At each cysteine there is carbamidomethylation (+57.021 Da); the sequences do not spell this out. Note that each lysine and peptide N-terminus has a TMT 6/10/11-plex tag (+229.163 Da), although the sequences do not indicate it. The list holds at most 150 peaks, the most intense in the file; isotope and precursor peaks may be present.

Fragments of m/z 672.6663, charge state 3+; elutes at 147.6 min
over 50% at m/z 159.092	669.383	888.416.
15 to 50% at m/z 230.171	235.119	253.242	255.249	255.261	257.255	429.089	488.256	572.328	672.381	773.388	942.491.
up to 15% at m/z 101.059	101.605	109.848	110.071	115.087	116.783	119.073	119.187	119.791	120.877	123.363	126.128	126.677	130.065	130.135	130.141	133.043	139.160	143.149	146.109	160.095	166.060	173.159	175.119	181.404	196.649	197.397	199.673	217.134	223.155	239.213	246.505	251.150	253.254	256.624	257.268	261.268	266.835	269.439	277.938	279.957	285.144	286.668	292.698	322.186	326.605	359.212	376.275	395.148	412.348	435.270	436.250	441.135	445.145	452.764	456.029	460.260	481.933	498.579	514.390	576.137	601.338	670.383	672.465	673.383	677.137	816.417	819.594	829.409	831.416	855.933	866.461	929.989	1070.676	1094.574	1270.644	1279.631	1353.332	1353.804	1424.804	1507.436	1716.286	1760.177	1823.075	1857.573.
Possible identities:
1. EELGDDWLCPHLFR | 99%
Chemical formula: C88[13C]4H135N22[15N]O26S; Precursor neutral mass: 2014.977 Da; Residues whose order the peaks leave open: G4-D5
Assigned peaks:
mz,ion
888.416,b6
159.092,W immonium
669.383,y5
235.119,PH internal
488.256,b2
773.388,b5
572.328,y4
942.491,y7
230.171,tag ion
829.409,y6
322.186,y2
110.071,H immonium
435.270,y3
601.338,b3
359.212,b1
175.119,y1
223.155,HL-CO internal
133.043,C(cam) immonium
251.150,HL internal
670.383,y5 iso1
126.128,reporter
395.148,CPH internal
460.260,a2
286.668,y4++
130.135,reporter
130.141,reporter
160.095,W immonium iso1

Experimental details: The material is from Cyprinodon variegatus. Recorded for this sample: run type: fraction series; material: liver; sex: male; TMT mix: 5 ethinyl estradiol 100 ng/L pools and 5 solvent control (DMSO) pools; time: 7 days exposure. Protease for the digest: trypsin. Run on LTQ Orbitrap Elite.